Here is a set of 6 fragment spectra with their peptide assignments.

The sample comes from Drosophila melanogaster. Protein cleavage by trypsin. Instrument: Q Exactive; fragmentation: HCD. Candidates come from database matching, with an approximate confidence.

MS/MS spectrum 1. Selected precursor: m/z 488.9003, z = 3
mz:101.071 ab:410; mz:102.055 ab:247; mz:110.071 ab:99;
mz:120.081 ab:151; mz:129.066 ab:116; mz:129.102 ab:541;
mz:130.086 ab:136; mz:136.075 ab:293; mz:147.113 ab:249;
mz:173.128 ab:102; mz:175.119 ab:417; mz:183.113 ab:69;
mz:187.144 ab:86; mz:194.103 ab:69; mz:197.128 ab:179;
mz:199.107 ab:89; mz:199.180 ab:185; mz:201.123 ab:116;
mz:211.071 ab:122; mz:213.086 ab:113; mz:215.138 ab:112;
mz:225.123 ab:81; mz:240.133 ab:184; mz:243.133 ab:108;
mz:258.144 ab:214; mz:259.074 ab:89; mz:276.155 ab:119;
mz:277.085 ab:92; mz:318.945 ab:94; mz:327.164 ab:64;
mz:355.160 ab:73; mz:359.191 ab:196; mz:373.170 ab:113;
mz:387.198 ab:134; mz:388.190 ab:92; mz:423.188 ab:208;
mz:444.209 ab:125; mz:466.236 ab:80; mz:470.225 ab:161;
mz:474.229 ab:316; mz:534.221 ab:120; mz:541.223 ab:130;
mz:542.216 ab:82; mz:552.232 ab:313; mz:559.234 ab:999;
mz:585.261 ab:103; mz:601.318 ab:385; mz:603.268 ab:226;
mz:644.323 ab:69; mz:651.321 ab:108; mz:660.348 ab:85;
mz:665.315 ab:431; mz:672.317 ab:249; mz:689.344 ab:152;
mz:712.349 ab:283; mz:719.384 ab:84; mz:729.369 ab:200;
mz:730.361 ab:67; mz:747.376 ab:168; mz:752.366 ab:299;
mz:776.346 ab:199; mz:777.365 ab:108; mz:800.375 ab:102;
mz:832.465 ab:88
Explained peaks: y1 +K at 147.113, y2 +E at 276.155, y3 +M[Oxidation] at 423.188, y4 +E at 552.232, y5 +L at 665.315, b2 +KE at 258.144, b3 +D at 373.170, b4 +A at 444.209, b5 +D at 559.234, b6 +L at 672.317, b7 +Q at 800.375, y1-H2O at 129.102, y1-NH3 at 130.086, y3-CH4SO at 359.191, y4-H2O at 534.221, y5-CH4SO at 601.318, y6-NH3 at 776.346, b2-H2O at 240.133, b3-H2O at 355.160, b5-H2O at 541.223, a6 at 644.323, immonium Q at 101.071, immonium E at 102.055
Likeliest peptide: KEDADLQLEM[Oxidation]EK, 0.99
Order not shown by the fragments: K1-E2

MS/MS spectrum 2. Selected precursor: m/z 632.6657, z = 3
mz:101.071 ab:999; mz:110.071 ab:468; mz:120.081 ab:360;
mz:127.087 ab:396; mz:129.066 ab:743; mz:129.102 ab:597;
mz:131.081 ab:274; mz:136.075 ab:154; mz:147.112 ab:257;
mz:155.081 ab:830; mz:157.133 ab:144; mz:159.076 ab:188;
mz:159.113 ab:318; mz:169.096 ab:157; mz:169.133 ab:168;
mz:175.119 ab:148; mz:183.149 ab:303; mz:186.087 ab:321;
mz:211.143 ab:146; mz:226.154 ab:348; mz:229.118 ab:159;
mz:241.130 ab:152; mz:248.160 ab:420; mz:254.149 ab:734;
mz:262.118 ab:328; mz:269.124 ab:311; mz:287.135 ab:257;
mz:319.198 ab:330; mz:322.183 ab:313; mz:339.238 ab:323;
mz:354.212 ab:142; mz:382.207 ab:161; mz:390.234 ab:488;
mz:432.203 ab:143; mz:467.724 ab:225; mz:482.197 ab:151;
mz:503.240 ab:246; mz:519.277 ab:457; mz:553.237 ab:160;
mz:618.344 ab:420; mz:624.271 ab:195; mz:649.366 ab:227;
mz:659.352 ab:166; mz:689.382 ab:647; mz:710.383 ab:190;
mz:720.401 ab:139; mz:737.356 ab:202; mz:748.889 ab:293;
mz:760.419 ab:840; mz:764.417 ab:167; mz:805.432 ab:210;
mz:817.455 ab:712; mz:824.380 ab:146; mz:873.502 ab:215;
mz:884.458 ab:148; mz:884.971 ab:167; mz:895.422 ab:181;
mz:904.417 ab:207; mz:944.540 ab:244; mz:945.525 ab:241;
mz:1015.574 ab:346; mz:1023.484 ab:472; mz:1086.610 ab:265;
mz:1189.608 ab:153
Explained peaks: y1 +K at 147.112, y2 +T at 248.160, y3 +A at 319.198, y4 +A at 390.234, y5 +E at 519.277, y6 +V at 618.344, y7 +A at 689.382, y8 +A at 760.419, y9 +I at 873.502, y10 +A at 944.540, y11 +A at 1015.574, y12 +A at 1086.610, y16++ at 748.889, y17++ +I at 805.432, y19++ +GT at 884.458, b2 +GA at 129.066, b3 +G at 186.087, b4 +T at 287.135, b12 at 1023.484, y1-H2O at 129.102, b4-H2O at 269.124, b5-H2O at 382.207, b10-H2O++ at 432.203, b11-H2O++ at 467.724, b12-H2O++ at 503.240, a2 at 101.071, internal-GT-CO at 131.081, internal-GT at 159.076, internal-ID at 229.118, immonium H at 110.071
Likeliest peptide: GAGTIDASHAAAIAAVEAATK, 0.99
Taxon: Drosophila melanogaster
Order not shown by the fragments: G1-A2, D6-H9

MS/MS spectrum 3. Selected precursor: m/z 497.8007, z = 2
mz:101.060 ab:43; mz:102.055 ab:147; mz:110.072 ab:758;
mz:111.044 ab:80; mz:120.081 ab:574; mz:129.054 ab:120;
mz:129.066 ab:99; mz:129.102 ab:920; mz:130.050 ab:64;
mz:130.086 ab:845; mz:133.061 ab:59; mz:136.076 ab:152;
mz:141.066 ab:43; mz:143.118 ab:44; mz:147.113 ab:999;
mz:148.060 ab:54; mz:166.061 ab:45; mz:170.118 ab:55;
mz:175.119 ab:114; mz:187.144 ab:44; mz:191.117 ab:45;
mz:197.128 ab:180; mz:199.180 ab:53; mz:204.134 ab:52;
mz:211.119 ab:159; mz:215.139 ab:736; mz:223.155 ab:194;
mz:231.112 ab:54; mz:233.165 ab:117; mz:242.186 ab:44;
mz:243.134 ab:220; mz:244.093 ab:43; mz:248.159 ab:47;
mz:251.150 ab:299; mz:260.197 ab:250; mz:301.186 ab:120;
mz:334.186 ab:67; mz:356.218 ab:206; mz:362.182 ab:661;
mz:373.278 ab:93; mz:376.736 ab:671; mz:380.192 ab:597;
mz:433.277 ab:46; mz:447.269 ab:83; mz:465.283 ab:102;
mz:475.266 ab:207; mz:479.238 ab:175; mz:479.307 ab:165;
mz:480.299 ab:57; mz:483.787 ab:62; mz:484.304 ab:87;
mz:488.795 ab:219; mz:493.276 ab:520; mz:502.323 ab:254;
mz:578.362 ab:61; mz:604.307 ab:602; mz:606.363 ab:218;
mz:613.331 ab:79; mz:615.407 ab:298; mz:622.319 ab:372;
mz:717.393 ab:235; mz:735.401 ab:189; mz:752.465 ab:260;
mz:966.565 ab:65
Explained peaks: y1 +K at 147.113, y2 +I at 260.197, y3 +L at 373.278, y4 +E at 502.323, y5 +I at 615.407, y6 +H at 752.465, y6++ at 376.736, y7++ +I at 433.277, b2 +EI at 243.134, b3 +H at 380.192, b4 +I at 493.276, b5 +E at 622.319, b6 +L at 735.401, y1-H2O at 129.102, y1-NH3 at 130.086, y2-H2O at 242.186, b3-H2O at 362.182, b4-H2O at 475.266, b5-H2O at 604.307, b6-H2O at 717.393, a1 at 102.055, a2 at 215.139, a4 at 465.283, precursor-H2O++ at 488.795, internal-IH-CO at 223.155, internal-IH at 251.150, internal-IEL at 356.218, immonium H at 110.072
Likeliest peptide: EIHIELIK, 0.99
Order not shown by the fragments: none

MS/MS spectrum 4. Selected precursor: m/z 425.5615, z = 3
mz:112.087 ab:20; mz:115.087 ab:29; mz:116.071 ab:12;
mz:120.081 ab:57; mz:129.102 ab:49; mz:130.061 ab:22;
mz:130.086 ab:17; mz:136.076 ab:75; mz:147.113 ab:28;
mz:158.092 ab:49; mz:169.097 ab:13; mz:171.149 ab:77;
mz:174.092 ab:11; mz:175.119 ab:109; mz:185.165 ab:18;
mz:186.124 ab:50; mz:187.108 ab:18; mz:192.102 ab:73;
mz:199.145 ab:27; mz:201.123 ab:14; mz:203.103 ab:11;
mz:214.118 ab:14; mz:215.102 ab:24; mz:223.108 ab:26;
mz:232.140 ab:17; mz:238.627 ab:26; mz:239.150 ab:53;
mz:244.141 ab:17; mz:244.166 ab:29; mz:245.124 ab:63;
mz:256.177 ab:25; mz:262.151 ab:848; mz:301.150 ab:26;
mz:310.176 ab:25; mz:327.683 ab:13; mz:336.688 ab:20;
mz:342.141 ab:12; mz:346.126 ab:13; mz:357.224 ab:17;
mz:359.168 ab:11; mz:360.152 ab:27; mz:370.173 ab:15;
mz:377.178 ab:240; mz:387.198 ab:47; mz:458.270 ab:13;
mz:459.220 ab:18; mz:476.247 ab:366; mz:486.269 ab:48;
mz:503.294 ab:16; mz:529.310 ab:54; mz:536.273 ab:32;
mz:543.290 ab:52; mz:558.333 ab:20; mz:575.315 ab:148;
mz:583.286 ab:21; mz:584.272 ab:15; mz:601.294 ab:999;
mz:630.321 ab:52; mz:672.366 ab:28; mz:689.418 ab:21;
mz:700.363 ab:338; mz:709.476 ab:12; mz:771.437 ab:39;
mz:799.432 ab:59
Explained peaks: y1 +R at 175.119, y2 +S at 262.151, y3 +D at 377.178, y4 +V at 476.247, y4++ at 238.627, y5 +V at 575.315, b2 +VR at 256.177, b3 +T at 357.224, b4 +E at 486.269, b5 +D at 601.294, b5++ at 301.150, b6 +V at 700.363, b7 +V at 799.432, y1-NH3 at 158.092, y2-H2O at 244.141, y2-NH3 at 245.124, y3-H2O at 359.168, y3-NH3 at 360.152, y4-NH3 at 459.220, b2-NH3 at 239.150, b2-NH3++ at 120.081, b5-H2O at 583.286, b5-NH3 at 584.272, a4 at 458.270, a6 at 672.366, a7 at 771.437, internal-VV-CO at 171.149, internal-DV-CO at 187.108, internal-VV at 199.145, internal-DV at 215.102, internal-TED at 346.126, internal-RTE at 387.198, immonium R-NH3 at 112.087
Likeliest peptide: VRTEDVVVDSR, 0.99
Taxon: Drosophila melanogaster
Order not shown by the fragments: V1-R2

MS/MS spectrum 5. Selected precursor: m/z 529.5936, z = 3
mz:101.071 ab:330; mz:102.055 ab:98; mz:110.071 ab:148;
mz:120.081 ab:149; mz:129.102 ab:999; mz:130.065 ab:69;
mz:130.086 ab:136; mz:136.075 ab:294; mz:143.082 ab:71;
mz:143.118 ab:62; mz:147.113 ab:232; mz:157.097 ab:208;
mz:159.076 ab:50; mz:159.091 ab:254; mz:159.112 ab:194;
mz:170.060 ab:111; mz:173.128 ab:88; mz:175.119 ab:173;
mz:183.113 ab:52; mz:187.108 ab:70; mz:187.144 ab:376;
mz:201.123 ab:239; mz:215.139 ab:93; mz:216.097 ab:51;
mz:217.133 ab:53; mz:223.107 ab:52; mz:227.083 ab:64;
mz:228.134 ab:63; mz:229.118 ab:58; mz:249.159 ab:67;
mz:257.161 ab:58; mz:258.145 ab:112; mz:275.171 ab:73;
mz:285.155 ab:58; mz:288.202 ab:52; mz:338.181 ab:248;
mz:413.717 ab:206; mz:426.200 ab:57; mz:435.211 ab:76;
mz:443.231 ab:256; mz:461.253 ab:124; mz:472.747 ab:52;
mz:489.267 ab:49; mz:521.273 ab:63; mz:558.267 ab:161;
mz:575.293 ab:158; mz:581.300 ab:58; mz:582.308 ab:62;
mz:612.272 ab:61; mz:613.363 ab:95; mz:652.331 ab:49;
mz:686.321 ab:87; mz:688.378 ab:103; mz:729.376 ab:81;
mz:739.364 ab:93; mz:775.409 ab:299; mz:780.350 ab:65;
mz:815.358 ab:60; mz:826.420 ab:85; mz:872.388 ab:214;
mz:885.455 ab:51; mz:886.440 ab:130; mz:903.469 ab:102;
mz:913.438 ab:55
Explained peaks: y1 +K at 147.113, y5 at 652.331, y6 +S at 739.364, y7 +S at 826.420, y8 +S at 913.438, b2 +TL at 215.139, y1-H2O at 129.102, y1-NH3 at 130.086, a2 at 187.144, immonium F at 120.081
Likeliest peptide: TLDLSGSSSSFSDRK, 0.90
Order not shown by the fragments: T1-L2, D3-S7, F11-R14

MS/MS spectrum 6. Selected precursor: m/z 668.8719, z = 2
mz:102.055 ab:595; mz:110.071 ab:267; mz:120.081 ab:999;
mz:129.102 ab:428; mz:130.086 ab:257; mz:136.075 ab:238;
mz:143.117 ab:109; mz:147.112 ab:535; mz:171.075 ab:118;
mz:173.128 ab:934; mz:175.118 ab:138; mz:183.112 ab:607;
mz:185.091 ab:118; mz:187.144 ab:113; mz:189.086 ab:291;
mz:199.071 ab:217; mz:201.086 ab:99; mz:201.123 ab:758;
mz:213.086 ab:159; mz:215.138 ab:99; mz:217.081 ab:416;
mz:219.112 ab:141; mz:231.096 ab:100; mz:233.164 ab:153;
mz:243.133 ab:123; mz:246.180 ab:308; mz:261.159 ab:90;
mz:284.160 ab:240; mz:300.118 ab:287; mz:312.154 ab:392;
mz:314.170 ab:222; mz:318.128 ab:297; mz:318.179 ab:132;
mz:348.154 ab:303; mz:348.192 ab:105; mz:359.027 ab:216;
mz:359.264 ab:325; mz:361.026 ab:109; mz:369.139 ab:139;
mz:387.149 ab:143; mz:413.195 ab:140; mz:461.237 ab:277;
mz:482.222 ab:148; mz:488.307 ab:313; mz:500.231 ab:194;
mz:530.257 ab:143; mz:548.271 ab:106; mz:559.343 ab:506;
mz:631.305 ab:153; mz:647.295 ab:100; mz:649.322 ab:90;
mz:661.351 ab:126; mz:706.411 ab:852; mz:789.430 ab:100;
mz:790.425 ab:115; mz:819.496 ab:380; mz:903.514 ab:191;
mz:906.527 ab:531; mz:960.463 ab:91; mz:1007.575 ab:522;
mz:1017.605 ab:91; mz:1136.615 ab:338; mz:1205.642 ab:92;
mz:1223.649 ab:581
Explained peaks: y1 +K at 147.112, y2 +V at 246.180, y3 +L at 359.264, y4 +E at 488.307, y5 +A at 559.343, y6 +F at 706.411, y7 +L at 819.496, y8 +S at 906.527, y9 +T at 1007.575, y10 +E at 1136.615, y11 +S at 1223.649, b2 +IS at 201.123, y1-H2O at 129.102, y1-NH3 at 130.086, y11-H2O at 1205.642, b2-H2O at 183.112, b3-H2O at 312.154, b5-H2O at 500.231, b9-H2O at 960.463, a2 at 173.128, internal-TS-H2O at 171.075, internal-TS at 189.086, internal-SE-H2O at 199.071, internal-AE at 201.086, internal-ET-H2O at 213.086, internal-EL-CO at 215.138, internal-SE at 217.081, internal-FA at 219.112, internal-ET at 231.096, internal-LF-CO at 233.164, internal-EL at 243.133, internal-LF at 261.159, internal-SET-H2O at 300.118, internal-AEL at 314.170, internal-SET at 318.128, internal-FAE at 348.154, internal-SLF at 348.192, internal-LFAE at 461.237, immonium E at 102.055, immonium F at 120.081
Likeliest peptide: ISETSLFAELVK, 0.99
Taxon: Drosophila melanogaster
Order not shown by the fragments: none